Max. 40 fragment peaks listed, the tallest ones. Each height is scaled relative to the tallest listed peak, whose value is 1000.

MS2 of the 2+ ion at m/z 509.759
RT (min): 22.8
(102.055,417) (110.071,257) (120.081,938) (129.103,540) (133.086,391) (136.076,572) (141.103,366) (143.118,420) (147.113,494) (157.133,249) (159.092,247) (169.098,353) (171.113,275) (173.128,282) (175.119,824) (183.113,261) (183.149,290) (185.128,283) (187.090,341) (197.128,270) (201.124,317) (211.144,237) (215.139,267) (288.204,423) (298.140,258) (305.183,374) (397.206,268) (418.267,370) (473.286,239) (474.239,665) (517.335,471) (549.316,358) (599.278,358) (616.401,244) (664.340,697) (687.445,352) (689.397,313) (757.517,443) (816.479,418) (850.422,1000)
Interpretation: APWDLFNR (confidence 99%)
Formula: C48H67N13O12 | Calculated mass: 1017.5032 Da | Cleavages seen: 5 of 7 | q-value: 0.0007 | Species: Vibrio cholerae | Observed mass: 1017.503 Da | Residues whose order the peaks leave open: L5-N7
What each peak is: y1 +R at 175.12 | y4 +LFN at 549.32 | y5 +D at 664.34 | y6 +W at 850.42 | y7^2+ +P at 474.24 | b2 +AP at 169.10 | a2 at 141.10 | immonium F at 120.08 | immonium W at 159.09
Looks chimeric with: ADQVNALEAVVIASK (3+), giving y1 at 147.11 | y3 at 305.18 | y4 at 418.27 | y5 at 517.34 | b6 at 599.28 | y6 at 616.40 | y7 at 687.45 | y8 at 816.48

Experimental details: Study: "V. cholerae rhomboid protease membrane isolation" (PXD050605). The sample was prepared from Vibrio cholerae O1 biovar El Tor str. N16961. Experimental condition: strain: N16961; material: membrane fraction; fraction: gel band 10. Digested with trypsin. MS/MS acquired on Orbitrap Fusion Lumos.